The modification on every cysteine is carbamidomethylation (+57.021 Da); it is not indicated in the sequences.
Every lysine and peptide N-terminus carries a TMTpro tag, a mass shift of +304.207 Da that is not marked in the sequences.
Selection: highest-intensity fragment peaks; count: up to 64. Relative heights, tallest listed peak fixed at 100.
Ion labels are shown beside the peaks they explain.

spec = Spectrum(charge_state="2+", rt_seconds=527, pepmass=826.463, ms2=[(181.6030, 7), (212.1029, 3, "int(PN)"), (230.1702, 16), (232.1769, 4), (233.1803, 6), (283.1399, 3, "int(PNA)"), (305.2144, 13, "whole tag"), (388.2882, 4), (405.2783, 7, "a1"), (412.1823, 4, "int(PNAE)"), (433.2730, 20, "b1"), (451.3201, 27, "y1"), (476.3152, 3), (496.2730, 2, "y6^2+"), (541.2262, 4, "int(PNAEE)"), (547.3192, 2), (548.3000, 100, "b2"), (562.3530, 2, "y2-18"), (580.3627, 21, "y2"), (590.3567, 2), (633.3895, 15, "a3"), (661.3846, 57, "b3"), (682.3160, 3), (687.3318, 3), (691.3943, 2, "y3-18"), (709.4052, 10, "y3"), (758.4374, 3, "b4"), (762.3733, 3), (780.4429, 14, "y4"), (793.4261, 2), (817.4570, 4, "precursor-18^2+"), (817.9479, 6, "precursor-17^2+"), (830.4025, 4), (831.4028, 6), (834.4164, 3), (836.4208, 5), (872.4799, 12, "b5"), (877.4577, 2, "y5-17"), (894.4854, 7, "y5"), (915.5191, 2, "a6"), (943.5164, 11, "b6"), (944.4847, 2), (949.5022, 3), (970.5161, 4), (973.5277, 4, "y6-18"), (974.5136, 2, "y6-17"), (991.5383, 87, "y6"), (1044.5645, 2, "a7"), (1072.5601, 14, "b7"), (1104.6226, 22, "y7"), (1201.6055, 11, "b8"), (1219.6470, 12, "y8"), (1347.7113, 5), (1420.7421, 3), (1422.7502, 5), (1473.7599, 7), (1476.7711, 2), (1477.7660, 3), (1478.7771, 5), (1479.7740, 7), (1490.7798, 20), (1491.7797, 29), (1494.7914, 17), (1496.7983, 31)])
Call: QDLPNAEEK [confident]
Formula: C59[13C]14H120N14[15N]4O24; Monoisotopic mass: 1650.9074 Da; Matched intensity: 70%; Cleavages seen: 8 of 8; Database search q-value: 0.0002; Source protein: Heat shock protein 105 kDa (Hsph1, Q61699); Protein positions: 186-194; Taxon: Mus musculus; Observed mass: 1650.911 Da

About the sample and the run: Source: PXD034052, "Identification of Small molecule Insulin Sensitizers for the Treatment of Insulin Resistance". Sampled organism(s): Mus musculus. Sample conditions: multiplex: pooled TMTpro-16plex channels of mixed experimental conditions. Digested with trypsin. Note that the data were acquired on Orbitrap Eclipse with HCD fragmentation.